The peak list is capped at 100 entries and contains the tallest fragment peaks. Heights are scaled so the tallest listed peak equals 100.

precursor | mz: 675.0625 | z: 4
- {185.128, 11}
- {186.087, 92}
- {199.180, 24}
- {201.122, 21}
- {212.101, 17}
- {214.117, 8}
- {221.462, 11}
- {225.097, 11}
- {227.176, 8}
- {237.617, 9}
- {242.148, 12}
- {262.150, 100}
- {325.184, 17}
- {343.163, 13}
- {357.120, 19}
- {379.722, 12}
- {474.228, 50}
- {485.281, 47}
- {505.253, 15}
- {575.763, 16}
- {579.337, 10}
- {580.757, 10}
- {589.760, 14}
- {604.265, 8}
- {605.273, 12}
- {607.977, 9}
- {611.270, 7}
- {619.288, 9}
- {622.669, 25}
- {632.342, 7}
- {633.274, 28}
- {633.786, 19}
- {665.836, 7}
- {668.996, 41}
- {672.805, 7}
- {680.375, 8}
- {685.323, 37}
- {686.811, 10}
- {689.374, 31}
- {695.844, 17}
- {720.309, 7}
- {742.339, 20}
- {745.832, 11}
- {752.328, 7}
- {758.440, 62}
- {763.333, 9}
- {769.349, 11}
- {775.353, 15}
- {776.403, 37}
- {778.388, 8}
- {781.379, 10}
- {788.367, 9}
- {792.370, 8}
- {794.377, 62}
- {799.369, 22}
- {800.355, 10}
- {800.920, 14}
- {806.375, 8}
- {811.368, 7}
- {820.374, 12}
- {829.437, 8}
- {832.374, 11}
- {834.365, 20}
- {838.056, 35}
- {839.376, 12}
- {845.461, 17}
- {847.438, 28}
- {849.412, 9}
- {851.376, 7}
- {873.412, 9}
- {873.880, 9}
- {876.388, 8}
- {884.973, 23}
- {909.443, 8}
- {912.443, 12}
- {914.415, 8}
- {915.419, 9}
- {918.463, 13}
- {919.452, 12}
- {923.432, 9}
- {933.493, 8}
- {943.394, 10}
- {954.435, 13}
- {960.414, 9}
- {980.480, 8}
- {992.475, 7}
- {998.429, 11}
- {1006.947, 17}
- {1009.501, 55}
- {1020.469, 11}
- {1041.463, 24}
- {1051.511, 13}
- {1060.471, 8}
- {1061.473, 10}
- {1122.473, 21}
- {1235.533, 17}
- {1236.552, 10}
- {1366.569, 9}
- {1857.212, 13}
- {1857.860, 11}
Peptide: ANMGVSREDVTFEDHPLNPNPDSR - 99%
Mods: none
Chemical formula: C112H173N35O41S
Monoisotopic mass: 2696.2249 Da
Error: -1.5 ppm
Cleavages seen: 12 of 23
Protein: TBC1 domain family member 13 (TBC1D13, Q9NVG8)
Protein positions: 86-109
Residues whose order the peaks leave open: A1-N2, S6-D9, V10-T11, F12-H15, P19-N20, P21-D22, S23-R24
Labelled peaks:
ion	m/z
y2	262.150
b2	186.087
y21^3	794.377
y9	1009.501
y4	474.228
y6	685.323
y22^3	838.056
b10-H2O	1041.463
y7	799.369
y19^3	742.339
b4-NH3	357.120
internal-PLN	325.184
b18^2	1006.947
y20^3	775.353
y9^2	505.253
y6^2	343.163
y8	912.443
b18-NH3^2	998.429
y13^2	769.349
b11^2	580.757
y12-H2O^2	686.811
b9-NH3	943.394
b9	960.414
y4^2	237.617
y18-H2O^2	1060.471
y14-NH3^2	811.368
y9-NH3	992.475

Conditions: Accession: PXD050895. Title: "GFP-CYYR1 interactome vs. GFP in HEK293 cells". Sample species: Homo sapiens. Sample conditions: strain: HEK293; material: cell lysate; extract: GFP-Trap affinity pull-down. Digested with trypsin. Recorded with HCD fragmentation (instrument: Q Exactive HF-X).